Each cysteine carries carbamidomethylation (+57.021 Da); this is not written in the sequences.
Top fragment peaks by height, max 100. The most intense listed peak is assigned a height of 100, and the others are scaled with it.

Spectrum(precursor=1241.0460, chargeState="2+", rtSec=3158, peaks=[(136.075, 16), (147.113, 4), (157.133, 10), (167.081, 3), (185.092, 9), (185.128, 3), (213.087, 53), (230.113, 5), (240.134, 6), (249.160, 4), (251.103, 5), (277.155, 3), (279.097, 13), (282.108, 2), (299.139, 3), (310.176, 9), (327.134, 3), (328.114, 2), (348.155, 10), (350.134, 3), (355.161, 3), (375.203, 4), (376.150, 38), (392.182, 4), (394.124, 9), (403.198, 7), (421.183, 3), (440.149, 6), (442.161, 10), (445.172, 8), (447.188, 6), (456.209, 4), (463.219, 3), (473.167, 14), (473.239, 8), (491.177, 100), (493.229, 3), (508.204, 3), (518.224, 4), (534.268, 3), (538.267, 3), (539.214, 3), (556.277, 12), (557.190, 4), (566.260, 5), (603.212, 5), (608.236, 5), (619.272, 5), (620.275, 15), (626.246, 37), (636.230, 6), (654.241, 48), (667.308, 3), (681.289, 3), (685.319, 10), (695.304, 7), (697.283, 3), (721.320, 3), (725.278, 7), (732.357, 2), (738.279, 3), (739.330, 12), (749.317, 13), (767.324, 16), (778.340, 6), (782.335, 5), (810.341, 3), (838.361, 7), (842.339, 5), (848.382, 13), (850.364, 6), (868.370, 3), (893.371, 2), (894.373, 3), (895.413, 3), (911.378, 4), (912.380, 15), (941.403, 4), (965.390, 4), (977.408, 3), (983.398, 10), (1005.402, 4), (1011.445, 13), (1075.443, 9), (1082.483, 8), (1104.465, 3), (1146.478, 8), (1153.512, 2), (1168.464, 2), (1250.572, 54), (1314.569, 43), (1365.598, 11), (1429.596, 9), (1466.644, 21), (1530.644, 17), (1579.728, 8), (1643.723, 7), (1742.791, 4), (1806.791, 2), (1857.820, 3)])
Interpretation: AIPDYDYITDPAAYYEM[Oxidation]YYK
Certainty: 0.99
Lower-ranked matches: -
PTMs: oxidation on M17; Formula: C117H157N21O37S; Precursor error: +0.2 ppm; Backbone bonds with an ion: 14 of 19; Measured neutral mass: 2480.077 Da; Residues the ladder does not order: A1-I2, P3-D6, P11-A12
Interpreted peaks: 147.113 = y1; 310.176 = y2; 473.239 = y3; 620.275 = y4; 749.317 = y5; 912.380 = y6; 1075.443 = y7; 1146.478 = y8; 1314.569 = y10; 1429.596 = y11; 1530.644 = y12; 1643.723 = y13; 1806.791 = y14; 185.128 = b2; 838.361 = b7; 456.209 = y3-NH3; 556.277 = y4-CH4SO; 685.319 = y5-CH4SO; 848.382 = y6-CH4SO; 894.373 = y6-H2O; 1011.445 = y7-CH4SO; 1082.483 = y8-CH4SO; 1153.512 = y9-CH4SO; 1250.572 = y10-CH4SO; 1365.598 = y11-CH4SO; 1466.644 = y12-CH4SO; 1579.728 = y13-CH4SO; 1742.791 = y14-CH4SO; 1857.820 = y15-CH4SO; 157.133 = a2; 240.134 = PAA internal; 355.161 = DPAA internal; 376.150 = PDY internal; 392.182 = DYI internal; 394.124 = DYD internal; 403.198 = PAAY internal; 440.149 = YEM[Oxidation] internal; 442.161 = YDY internal; 491.177 = PDYD internal; 493.229 = DYIT internal; 557.190 = DYDY internal; 566.260 = PAAYY internal; 603.212 = YYEM[Oxidation] internal; 654.241 = PDYDY internal; 695.304 = PAAYYE internal; 767.324 = PDYDYI internal; 136.075 = immonium Y

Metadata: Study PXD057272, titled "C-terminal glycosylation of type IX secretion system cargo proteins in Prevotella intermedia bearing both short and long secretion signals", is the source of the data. Source organism: Prevotella intermedia ATCC 25611 = DSM 20706. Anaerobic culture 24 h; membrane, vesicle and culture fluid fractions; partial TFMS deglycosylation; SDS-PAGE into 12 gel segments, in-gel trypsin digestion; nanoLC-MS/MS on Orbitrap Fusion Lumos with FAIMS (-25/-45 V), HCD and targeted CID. Sample conditions: strain: ATCC 25611; medium: brain-heart infusion and tryptic soy broth with hemin, vitamin K and cysteine; time: 24 h growth. Digested with trypsin. Mass spectrometer: Orbitrap Fusion Lumos.